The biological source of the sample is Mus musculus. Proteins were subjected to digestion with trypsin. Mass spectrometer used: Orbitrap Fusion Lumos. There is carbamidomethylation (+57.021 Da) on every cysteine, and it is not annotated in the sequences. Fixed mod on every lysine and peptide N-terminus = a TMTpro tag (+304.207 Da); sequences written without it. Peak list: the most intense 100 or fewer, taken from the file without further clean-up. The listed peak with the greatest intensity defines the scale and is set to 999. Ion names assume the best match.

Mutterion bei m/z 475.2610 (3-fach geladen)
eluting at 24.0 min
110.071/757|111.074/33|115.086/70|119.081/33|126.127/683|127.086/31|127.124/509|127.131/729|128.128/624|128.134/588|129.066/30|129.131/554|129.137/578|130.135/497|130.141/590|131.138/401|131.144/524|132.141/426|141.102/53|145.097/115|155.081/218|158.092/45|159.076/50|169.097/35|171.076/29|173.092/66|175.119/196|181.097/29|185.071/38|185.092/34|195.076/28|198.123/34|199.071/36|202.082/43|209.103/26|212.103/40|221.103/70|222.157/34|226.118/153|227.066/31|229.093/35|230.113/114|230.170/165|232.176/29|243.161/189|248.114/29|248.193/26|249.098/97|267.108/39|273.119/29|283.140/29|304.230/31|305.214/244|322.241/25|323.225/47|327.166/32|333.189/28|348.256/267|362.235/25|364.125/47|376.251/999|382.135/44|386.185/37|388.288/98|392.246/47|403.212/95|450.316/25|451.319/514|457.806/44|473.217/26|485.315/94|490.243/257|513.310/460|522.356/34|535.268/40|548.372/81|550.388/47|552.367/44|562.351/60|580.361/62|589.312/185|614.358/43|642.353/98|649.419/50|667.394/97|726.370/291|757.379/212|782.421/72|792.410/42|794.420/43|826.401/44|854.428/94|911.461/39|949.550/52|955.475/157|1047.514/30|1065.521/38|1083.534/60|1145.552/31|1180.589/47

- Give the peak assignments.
  451.32 = y1 +K | 580.36 = y2 +E | 667.39 = y3 +S | 782.42 = y4 +D | 911.46 = y5 +E | 376.25 = b1 +A | 513.31 = b2 +H | 642.35 = b3 +E | 757.38 = b4 +D | 562.35 = y2-H2O | 826.40 = b5-H2O | 348.26 = a1 | 485.32 = a2 | 614.36 = a3 | 249.10 = internal HE-H2O | 267.11 = internal HE | 364.13 = internal HED-H2O | 382.14 = internal HED | 110.07 = imm H | 305.21 = whole tag | 126.13 = reporter ion | 127.12 = reporter ion | 127.13 = reporter ion | 128.13 = reporter ion | 128.13 = reporter ion | 129.13 = reporter ion | 129.14 = reporter ion | 130.14 = reporter ion | 130.14 = reporter ion | 131.14 = reporter ion | 131.14 = reporter ion | 132.14 = reporter ion | 111.07 = imm H M+1

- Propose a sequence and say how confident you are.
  {"AHEDSEK": "very high"}

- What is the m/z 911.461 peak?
  m/z: 911.461 | Ion: y5 | Description: the last 5 residues (EDSEK), charge 1+

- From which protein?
  Rab GTPase-binding effector protein 2 (Rabep2, Q91WG2), residues 132 to 138.

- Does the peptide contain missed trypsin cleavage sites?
  It has none.

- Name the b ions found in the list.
  b1, b2, b3 and b4.